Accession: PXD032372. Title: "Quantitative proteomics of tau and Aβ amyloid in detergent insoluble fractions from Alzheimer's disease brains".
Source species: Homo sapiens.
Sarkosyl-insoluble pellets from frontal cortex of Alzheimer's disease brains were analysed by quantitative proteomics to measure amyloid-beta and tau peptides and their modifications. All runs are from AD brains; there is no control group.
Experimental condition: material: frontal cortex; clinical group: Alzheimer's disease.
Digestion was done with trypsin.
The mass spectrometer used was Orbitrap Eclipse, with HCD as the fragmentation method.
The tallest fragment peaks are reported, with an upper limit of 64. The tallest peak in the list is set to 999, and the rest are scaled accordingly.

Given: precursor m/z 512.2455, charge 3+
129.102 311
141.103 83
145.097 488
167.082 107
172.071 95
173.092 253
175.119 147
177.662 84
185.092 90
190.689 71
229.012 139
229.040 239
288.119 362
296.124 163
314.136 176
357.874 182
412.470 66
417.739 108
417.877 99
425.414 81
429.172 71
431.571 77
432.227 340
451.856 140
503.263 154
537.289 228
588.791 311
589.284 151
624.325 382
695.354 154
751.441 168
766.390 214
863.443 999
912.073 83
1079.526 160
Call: TADAPSEPAASPHQR (0.99)
Modifications: none; Chemical formula: C63H99N21O24; Calculated mass: 1533.7172 Da; Observed mass: 1533.715 Da; Order not shown by the fragments: T1-A2, S6-E7, P12-Q14
What each peak is: 145.097 (a(2)+), 167.082 (PS-H2O internal), 173.092 (b(2)+), 175.119 (y(1)+), 185.092 (PS internal), 288.119 (b(3)+), 296.124 (PSE-H2O internal), 314.136 (PSE internal), 432.227 (y(8)++), 537.289 (y(4)+), 588.791 (y(11)++), 624.325 (y(5)+), 695.354 (y(6)+), 766.390 (y(7)+), 863.443 (y(8)+), 1079.526 (y(10)+)